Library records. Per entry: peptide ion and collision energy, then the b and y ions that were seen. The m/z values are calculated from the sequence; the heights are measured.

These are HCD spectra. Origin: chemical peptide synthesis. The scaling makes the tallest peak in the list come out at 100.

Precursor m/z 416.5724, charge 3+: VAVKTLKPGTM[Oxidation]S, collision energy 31
106.050	44	y1
171.113	100	b2
253.085	10	y2
270.181	11	b3
354.133	3	y3
370.755	2	b7 2+
398.276	6	b4
419.281	2	b8 2+
499.324	25	b5
508.207	58	y5
539.302	5	y10 2+
571.834	2	b11 2+
574.821	17	y11 2+
612.408	15	b6
636.302	11	y6
740.503	2	b7
749.386	10	y7
850.434	27	y8
978.529	7	y9

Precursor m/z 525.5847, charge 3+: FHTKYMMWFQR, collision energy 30
175.119	10	y1
225.627	4	y3 2+
285.135	49	b2
303.178	16	y2
318.666	3	y4 2+
339.174	4	b5 2+
384.187	3	y5 2+
386.182	5	b3
404.694	4	b6 2+
450.246	74	y3
470.214	4	b7 2+
514.277	3	b4
563.254	3	b8 2+
595.286	4	y8 2+
636.325	100	y4
636.788	3	b9 2+
645.810	24	y9 2+
677.341	7	b5
714.339	11	y10 2+
767.366	45	y5
808.381	11	b6
898.406	16	y6
939.422	8	b7
1061.470	21	y7
1125.501	1	b8

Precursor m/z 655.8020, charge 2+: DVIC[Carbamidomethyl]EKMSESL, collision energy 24
132.102	24	y1
215.103	62	b2
219.134	60	y2
328.187	28	b3
348.177	4	y3
435.209	6	y4
488.217	7	b4
492.212	11	y8 2+
546.739	6	b9 2+
548.754	100	y9 2+
566.249	2	y5
590.255	14	b10 2+
617.260	6	b5
694.344	16	y6
823.387	33	y7
876.395	10	b7
963.427	10	b8
983.417	90	y8
1092.470	28	b9
1096.501	37	y9
1179.502	10	b10

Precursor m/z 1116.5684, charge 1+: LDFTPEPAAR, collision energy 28
175.119	11	y1
246.156	2	y2
376.187	1	b3
414.246	40	y4
477.234	3	b4
640.341	7	y6
703.330	2	b6
741.389	2	y7
871.420	2	b8
888.457	100	y8
942.457	2	b9

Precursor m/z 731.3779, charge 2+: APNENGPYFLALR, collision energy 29
169.097	22	b2
175.119	23	y1
283.140	14	b3
288.203	16	y2
359.240	31	y3
412.183	26	b4
440.258	6	y7 2+
472.324	24	y4
526.226	15	b5
583.247	9	b6
619.393	19	y5
647.333	2	y11 2+
695.859	86	y12 2+
782.456	6	y6
879.509	71	y7
936.530	100	y8
1050.573	82	y9
1103.516	2	b10
1179.616	42	y10
1287.637	4	b12
1293.659	48	y11

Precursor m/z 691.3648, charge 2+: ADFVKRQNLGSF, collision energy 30
166.086	17	y1
187.071	8	b2
253.118	25	y2
334.140	67	b3
433.208	17	b4
475.264	8	y8 2+
480.257	8	b8 2+
524.799	17	y9 2+
536.799	33	b9 2+
565.309	17	b10 2+
598.333	100	y10 2+
608.825	33	b11 2+
655.846	17	y11 2+
821.426	33	y7
949.521	42	y8
959.506	17	b8
1048.590	17	y9
1129.611	8	b10